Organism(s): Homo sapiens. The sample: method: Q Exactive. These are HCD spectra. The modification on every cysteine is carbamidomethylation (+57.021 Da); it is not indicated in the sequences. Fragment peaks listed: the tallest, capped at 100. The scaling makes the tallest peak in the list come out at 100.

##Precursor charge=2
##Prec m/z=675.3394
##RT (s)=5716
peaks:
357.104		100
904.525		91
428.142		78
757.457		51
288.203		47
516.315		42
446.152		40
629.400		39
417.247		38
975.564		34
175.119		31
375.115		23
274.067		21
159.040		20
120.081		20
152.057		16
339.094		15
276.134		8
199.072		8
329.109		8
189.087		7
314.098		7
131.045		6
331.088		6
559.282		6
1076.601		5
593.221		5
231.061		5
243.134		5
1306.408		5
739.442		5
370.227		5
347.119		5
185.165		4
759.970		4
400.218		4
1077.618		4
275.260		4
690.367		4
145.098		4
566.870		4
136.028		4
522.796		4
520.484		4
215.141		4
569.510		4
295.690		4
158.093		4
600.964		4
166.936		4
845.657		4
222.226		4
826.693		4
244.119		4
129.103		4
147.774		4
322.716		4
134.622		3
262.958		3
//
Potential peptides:
1) [Carbamyl]-DDTAFQIVELR (firm, 99%)
Modified residues: carbamylation on the N-terminus
Elemental formula: C58H92N16O21
Mass error: +1.4 ppm
Matched intensity: 80%
Bond coverage: 10 of 10
Taxon: Homo sapiens
Precursor neutral mass: 1348.664 Da
Order taken from the database: none
Peaks accounted for:
m/z 120.08: immonium F
m/z 131.05: a1
m/z 158.09: y1-NH3
m/z 159.04: b1
m/z 175.12: y1
m/z 215.14: internal-EL-CO
m/z 243.13: internal-EL
m/z 274.07: b2
m/z 276.13: internal-FQ
m/z 288.20: y2
m/z 347.12: a3
m/z 357.10: b3-H2O
m/z 370.23: y6-H2O++
m/z 375.12: b3
m/z 400.22: y3-NH3
m/z 417.25: y3
m/z 428.14: b4-H2O
m/z 446.15: b4
m/z 516.32: y4
m/z 593.22: b5
m/z 629.40: y5
m/z 739.44: y6-H2O
m/z 757.46: y6
m/z 904.53: y7
m/z 975.56: y8